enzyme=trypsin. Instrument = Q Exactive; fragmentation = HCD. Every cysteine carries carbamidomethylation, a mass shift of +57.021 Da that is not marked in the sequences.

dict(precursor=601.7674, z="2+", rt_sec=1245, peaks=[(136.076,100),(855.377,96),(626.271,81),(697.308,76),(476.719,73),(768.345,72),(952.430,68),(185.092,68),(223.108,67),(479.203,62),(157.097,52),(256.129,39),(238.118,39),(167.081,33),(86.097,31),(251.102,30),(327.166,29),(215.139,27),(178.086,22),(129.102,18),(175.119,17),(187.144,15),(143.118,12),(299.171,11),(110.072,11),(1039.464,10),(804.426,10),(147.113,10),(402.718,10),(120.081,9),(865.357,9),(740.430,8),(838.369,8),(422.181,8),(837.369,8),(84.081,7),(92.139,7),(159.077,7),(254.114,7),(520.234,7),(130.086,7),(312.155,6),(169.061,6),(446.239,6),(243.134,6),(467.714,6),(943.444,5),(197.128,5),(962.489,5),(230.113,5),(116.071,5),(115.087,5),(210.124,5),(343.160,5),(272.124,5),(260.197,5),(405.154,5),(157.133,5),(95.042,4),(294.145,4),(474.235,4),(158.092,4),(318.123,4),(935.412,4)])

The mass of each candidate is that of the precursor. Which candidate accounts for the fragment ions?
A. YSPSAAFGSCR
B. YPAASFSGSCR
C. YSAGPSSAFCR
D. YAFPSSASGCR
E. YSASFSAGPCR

The answer is A. Totals of matched b and y ions: 12 for A, 5 for B, 6 for C, 4 for D and 6 for E.

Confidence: very high
What each peak is: 120.081 -> imm(F), 136.076 -> imm(Y), 157.097 -> int. SP-CO, 158.092 -> y1-NH3, 159.077 -> int. SA, 167.081 -> int. SP-H2O, 175.119 -> y1, 185.092 -> int. SP, 223.108 -> a2, 230.113 -> int. SAA, 238.118 -> int. PSA-H2O, 251.102 -> b2, 254.114 -> int. SPS-H2O, 256.129 -> int. PSA, 272.124 -> int. SPS, 318.123 -> y2-NH3, 327.166 -> int. PSAA, 343.160 -> int. SPSA, 405.154 -> y3-NH3, 422.181 -> y3, 467.714 -> y9-H2O(2+), 474.235 -> int. PSAAF, 476.719 -> y9(2+), 479.203 -> y4, 520.234 -> y10(2+), 626.271 -> y5, 697.308 -> y6, 768.345 -> y7, 837.369 -> y8-H2O, 838.369 -> y8-H2O+i, 855.377 -> y8, 935.412 -> y9-NH3, 952.430 -> y9, 1039.464 -> y10